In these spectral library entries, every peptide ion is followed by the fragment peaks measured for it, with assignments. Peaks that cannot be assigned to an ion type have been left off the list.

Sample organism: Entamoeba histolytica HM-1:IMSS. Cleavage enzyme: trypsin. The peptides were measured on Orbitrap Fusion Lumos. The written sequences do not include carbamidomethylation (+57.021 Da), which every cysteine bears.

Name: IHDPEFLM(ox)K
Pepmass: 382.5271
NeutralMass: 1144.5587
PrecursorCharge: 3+
masses: [120.0806,129.1023,130.0864,147.1127,204.1198,230.1502,251.1504,276.1366,277.6535,294.1482,338.1818,343.2339,348.1671,366.1770,407.2326,463.2296,490.3017,554.3002,592.2725]
heights: [999,150,69,148,44,122,252,44,44,328,489,124,110,552,275,108,159,133,160]
label: ["Imm-F","y1-H2O","y1-NH3","y1","y3^2","y2-CH4SO","b2","y2-H2O","y4^2","y2","a3","y3-CH4SO","b3-H2O","b3","y3","b4","y4-CH4SO","y4","b5"]
Confidence: 0.99

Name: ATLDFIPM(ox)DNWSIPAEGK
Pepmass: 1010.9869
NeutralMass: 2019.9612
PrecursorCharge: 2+
masses: [173.0920,204.1344,229.1181,233.1653,245.0952,261.1595,263.1030,268.1650,298.1404,315.1665,330.1646,333.1772,360.1227,376.1874,383.1929,401.2029,404.2135,474.1649,483.2570,501.2668,520.2773,530.2614,548.2715,614.3516,633.3631,643.3439,660.2437,661.3560,680.8131,701.3828,747.2776,887.4639,1001.5028,1116.5270,1296.6208,1343.6038,1360.6184]
heights: [84,105,58,65,68,42,75,106,72,60,104,79,66,138,66,256,37,87,67,999,146,279,266,96,49,97,169,54,160,84,75,43,50,38,373,39,634]
label: ["b2","y2","int. LD","int. FI-CO","int. PM(ox)","int. FI","int. DF","b3-H2O","int. PAE","y3-H2O","int. TLD","y3","int. PM(ox)D","int. LDF","b4-H2O","b4","y4","int. PM(ox)DN","y5-H2O","y5","a5","b5-H2O","b5","y6","a6","b6-H2O","int. PM(ox)DNW","b6","y12^2","y7","int. PM(ox)DNWS","y8","y9","y10","y12-CH4SO","y12-NH3","y12"]
Confidence: 0.99

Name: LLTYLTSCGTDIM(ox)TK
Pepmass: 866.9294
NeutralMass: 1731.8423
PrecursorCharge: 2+
masses: [187.1444,197.1287,199.1806,215.1389,227.1756,237.1236,248.1606,249.1597,265.1183,277.1547,310.2126,328.2230,331.1971,360.1922,378.2026,395.1960,444.2828,463.2910,473.2761,491.2869,508.2804,586.3603,623.3085,687.4082,717.3767,724.3557,781.3757,877.4095,941.4051,964.4411,1010.4300,1028.4374,1065.4869,1111.4673,1129.4844,1178.5720,1224.5564,1242.5685,1341.6311,1405.6315,1442.6853,1506.6819]
heights: [50,74,537,151,517,372,117,100,357,110,368,386,84,213,358,306,59,102,211,189,215,80,101,49,112,70,304,144,280,287,50,567,498,92,999,252,66,440,124,200,127,238]
label: ["int. LT-CO","int. LT-H2O","a2","int. LT","b2","int. TY-CO","y2","int. YL-CO","int. TY","int. YL","b3-H2O","b3","y3-CH4SO","int. LTY-H2O","int. LTY","y3","y4-CH4SO","a4","b4-H2O","b4","y4","b5-H2O","y5","b6-H2O","y7-CH4SO","y6","y7","y8-CH4SO","y8","y9-CH4SO","y9-H2O","y9","y10-CH4SO","y10-H2O","y10","y11-CH4SO","y11-H2O","y11","y12-CH4SO","y12","y13-CH4SO","y13"]
Confidence: 0.99

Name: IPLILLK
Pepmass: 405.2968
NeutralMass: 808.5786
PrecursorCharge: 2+
masses: [86.0963,129.1021,130.0861,147.1127,183.1491,199.1803,211.1440,227.1753,242.1864,260.1966,324.2280,340.2592,348.7543,373.2807,409.3169,437.3122,453.3438,486.3646,522.3995,550.3958,599.4482,696.5000]
heights: [999,110,70,168,253,47,251,91,13,109,250,84,664,133,66,246,13,201,36,67,243,375]
label: ["Imm-L/I","y1-H2O","y1-NH3","y1","a2","int. LI-CO","b2","int. LI","y2-H2O","y2","b3","int. LIL","y6^2","y3","a4","b4","int. LILL","y4","a5","b5","y5","y6"]
Confidence: 0.95